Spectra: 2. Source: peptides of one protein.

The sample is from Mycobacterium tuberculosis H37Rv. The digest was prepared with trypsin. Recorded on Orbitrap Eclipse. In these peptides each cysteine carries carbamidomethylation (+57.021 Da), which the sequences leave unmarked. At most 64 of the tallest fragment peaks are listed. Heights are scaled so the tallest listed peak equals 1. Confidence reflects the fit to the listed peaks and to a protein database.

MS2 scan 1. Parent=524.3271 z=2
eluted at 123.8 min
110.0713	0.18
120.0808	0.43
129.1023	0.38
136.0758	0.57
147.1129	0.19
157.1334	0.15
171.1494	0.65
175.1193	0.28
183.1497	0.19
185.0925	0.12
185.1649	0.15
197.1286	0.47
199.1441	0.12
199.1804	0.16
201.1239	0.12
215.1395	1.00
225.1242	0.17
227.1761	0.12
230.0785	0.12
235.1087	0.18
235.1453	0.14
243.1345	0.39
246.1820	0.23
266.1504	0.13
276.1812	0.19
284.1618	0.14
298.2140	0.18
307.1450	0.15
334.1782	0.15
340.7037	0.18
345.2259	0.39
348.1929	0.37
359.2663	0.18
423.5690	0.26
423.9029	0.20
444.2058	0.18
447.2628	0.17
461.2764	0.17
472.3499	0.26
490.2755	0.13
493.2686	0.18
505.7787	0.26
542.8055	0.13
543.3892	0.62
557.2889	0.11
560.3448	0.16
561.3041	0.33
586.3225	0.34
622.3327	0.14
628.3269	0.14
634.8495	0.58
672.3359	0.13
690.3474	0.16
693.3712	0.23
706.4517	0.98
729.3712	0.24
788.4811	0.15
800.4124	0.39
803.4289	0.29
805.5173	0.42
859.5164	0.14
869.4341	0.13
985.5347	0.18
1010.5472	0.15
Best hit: ELVYALLVK
Estimated confidence: secure, 99%
Other possibilities: nothing close
Matched peaks:
129.1023  y1-H2O
136.0758  immonium Y
147.1129  y1
215.1395  a2
225.1242  b2-H2O
243.1345  b2
246.1820  y2
298.2140  internal-ALL
334.1782  internal-VYA
348.1929  internal-YAL
359.2663  y3
447.2628  internal-LVYA
461.2764  internal-YALL
472.3499  y4
543.3892  y5
706.4517  y6
805.5173  y7

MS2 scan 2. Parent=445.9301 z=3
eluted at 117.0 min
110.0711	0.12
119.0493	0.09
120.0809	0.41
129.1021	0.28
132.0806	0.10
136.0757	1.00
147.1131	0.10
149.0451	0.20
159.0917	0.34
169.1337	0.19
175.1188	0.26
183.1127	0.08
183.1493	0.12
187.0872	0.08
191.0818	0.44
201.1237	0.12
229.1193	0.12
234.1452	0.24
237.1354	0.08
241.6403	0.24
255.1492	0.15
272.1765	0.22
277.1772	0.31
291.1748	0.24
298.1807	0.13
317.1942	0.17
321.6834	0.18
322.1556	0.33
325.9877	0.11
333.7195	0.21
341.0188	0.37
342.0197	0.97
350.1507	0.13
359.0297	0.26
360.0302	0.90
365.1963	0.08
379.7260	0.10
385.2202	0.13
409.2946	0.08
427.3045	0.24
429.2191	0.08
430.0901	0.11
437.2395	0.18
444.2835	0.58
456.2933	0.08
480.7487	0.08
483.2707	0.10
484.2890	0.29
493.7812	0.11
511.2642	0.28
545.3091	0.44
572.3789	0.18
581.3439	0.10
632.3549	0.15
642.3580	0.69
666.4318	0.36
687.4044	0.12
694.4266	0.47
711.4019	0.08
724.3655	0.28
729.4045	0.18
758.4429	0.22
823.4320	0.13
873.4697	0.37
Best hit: LDRVPLPVEAAR
Estimated confidence: secure, 99%
Other possibilities: nothing close
Matched peaks:
175.1188  y1
201.1237  a2
229.1193  b2
291.1748  b5 2+
317.1942  y3
321.6834  y6 2+
385.2202  b3
456.2933  a4
484.2890  b4
545.3091  y5
581.3439  b5
642.3580  y6
666.4318  a6
694.4266  b6
Probably co-isolated: YWLDADKPISK [z=3] - y1 147.1131, y2 234.1452, b2 350.1507, y4 444.2835, y5 572.3789, y6 687.4044, y7 758.4429, y8 873.4697

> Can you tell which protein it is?
Uncharacterized protein Rv0647c (Rv0647c, P9WQI1).

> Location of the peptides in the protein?
LDRVPLPVEAAR (52-63), ELVYALLVK (362-370).

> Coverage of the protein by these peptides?
They cover 21 of 488 residues (4%).